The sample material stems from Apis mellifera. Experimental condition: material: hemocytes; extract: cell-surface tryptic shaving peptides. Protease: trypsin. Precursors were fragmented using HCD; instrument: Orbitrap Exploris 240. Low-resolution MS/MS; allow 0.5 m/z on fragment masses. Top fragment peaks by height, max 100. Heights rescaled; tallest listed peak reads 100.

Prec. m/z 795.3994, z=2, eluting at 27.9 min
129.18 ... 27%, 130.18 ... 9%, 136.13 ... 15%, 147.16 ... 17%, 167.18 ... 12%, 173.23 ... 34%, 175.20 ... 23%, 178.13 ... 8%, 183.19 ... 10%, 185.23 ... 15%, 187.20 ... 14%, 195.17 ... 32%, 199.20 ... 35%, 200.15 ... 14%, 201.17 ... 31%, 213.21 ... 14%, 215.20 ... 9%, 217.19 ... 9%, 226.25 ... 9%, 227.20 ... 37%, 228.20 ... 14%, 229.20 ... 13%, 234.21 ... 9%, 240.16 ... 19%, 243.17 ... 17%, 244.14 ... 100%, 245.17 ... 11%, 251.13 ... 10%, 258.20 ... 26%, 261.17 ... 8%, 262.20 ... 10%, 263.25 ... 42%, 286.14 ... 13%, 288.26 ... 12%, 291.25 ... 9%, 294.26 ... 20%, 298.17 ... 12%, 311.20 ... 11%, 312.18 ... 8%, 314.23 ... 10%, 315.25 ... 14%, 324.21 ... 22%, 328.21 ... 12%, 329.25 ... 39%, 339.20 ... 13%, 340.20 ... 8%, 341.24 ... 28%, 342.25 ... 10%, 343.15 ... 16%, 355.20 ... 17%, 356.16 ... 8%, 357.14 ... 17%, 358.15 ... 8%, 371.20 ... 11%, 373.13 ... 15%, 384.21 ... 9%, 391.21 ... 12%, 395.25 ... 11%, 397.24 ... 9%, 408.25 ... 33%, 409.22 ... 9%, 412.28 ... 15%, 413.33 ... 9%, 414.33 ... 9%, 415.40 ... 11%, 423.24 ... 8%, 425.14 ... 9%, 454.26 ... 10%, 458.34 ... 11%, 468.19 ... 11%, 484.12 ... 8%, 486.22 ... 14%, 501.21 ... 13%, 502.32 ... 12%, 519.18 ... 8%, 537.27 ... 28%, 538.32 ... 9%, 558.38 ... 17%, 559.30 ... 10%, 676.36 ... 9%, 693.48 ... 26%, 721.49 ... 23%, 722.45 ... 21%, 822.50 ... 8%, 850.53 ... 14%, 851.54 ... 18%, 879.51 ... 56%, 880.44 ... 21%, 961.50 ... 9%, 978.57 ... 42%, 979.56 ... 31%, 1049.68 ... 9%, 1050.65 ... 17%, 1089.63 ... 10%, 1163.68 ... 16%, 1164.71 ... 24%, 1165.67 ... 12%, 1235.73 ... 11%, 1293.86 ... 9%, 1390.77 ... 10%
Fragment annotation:
* 175.20 = y1
* 288.26 = y2
* 501.21 = y4
* 558.38 = y5
* 721.49 = y6
* 850.53 = y7
* 978.57 = y8
* 1049.68 = y9
* 1163.68 = y10
* 201.17 = b2
* 298.17 = b3
* 1089.63 = b10
* 183.19 = b2-H2O
* 851.54 = b8-H2O
* 173.23 = a2
* 136.13 = imm(Y)
* 979.56 = y8 13C
Call: SLPENAQEYGNVLR
Confidence: 99%
Modified residues: none; Precursor error: -0.2 ppm; Matched intensity: 20%; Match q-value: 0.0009; From protein: Basement membrane-specific heparan sulfate proteoglycan core protein isoform X32 (LOC409722, A0A7M7MMJ1); Protein positions: 3234-3247; Protein's organism: Apis mellifera; Specificity: one end was not made by the enzyme; Stretches of unproven order: S1-L2, N11-V12